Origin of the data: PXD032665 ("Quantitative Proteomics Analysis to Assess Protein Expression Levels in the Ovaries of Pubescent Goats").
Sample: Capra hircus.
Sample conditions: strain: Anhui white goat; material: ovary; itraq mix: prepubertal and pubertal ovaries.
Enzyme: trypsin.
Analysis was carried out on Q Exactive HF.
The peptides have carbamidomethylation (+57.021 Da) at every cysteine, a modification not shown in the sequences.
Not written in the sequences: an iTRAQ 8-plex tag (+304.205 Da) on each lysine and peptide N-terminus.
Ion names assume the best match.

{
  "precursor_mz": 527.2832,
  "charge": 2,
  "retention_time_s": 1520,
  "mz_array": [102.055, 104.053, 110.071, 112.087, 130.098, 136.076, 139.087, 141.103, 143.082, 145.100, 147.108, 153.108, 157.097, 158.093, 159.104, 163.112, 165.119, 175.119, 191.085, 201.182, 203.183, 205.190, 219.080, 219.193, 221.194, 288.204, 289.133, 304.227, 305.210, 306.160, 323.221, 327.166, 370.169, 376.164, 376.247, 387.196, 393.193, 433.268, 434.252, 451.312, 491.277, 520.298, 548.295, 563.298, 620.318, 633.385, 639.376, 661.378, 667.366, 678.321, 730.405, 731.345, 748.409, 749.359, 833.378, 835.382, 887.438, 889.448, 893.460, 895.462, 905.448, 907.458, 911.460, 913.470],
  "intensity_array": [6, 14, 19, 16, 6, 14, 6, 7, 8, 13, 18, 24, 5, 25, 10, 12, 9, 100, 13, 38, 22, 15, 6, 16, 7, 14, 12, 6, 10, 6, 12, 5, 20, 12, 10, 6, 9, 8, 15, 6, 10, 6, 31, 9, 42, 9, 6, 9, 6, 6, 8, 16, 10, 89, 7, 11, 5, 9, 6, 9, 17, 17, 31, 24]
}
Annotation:
y1	175.119
y2	306.160
y3	393.193
y5	563.298
y6	620.318
b1	434.252
b2	491.277
b3	548.295
b4	661.378
b5	748.409
y1-NH3	158.093
y2-NH3	289.133
y3-NH3	376.164
b5-H2O	730.405
a3	520.298
a4	633.385
imm. E	102.055
imm. M	104.053
imm. R-NH3	112.087
whole tag	305.210
Assignment: EGGISMR
Match probability: 99%
PTMs: only the fixed ones; Precursor mass error: -6.9 ppm; Observed mass: 1052.552 Da